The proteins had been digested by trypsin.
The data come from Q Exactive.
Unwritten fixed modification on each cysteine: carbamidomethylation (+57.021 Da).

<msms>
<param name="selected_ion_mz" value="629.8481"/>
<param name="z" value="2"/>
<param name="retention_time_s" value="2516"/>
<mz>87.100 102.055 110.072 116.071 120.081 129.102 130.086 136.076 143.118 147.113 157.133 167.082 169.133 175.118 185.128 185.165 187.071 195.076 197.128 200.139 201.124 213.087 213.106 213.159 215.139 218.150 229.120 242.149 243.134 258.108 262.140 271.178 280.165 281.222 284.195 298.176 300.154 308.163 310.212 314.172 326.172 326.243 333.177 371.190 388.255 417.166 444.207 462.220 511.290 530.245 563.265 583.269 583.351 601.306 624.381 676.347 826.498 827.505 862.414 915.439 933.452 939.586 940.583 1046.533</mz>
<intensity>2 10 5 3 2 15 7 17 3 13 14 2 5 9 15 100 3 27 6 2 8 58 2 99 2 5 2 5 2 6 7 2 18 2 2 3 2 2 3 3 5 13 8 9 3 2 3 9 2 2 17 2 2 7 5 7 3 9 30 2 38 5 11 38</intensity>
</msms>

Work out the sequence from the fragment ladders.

With a charge of 2+, the precursor at m/z 629.8481 amounts to 1257.682 Da as a neutral molecule.

y series, read from the C-terminus, starting from water plus a proton (19.018):
y1 147.113: +128.095 = K
y2 262.140: +115.027 = D
y3 333.177: +71.037 = A
y4 462.220: +129.043 = E
y5 563.265: +101.045 = T
y6 676.347: +113.082 = L/I
y? 862.414: +186.067 = possibly W, or A + D, or E + G (order not shown)
y? 933.452: +71.038 = A
y? 1046.533: +113.081 = L/I
Step from the last y ion to MH+: 212.16 = possibly L/I + V (order not shown)

From the N-terminus, the b series, with one proton (1.007) as its origin:
b2 213.159: +212.152 = possibly L/I + V (order not shown)
b3 326.243: +113.084 = L/I
b? 583.351: +257.108 = possibly A + W, or E + Q (order not shown)

These steps get as far as {212.152}LA{186.067}LTEADK, leaving the gaps open. Mass does not tell L from I, so L stands for either.

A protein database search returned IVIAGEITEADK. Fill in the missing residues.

Gap 212.152 -> IV (212.152)
Gap 186.067 -> GE (186.064)
The peptide's calculated mass is 1257.682 Da.

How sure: near certain
Assignments: 102.06 = immonium E, 129.10 = y1-H2O, 130.09 = y1-NH3, 147.11 = y1, 157.13 = int(IA-CO), 185.13 = int(IA), 185.17 = a2, 187.07 = int(GE), 197.13 = int(IT-H2O), 213.16 = b2, 215.14 = int(IT), 242.15 = int(IAG), 243.13 = int(EI), 258.11 = int(AGE), 262.14 = y2, 284.20 = int(VIA), 300.15 = int(GEI), 326.24 = b3, 333.18 = y3, 371.19 = int(IAGE), 444.21 = y4-H2O, 462.22 = y4, 563.27 = y5, 583.35 = b6, 676.35 = y6, 862.41 = y8, 915.44 = y9-H2O, 933.45 = y9, 1046.53 = y10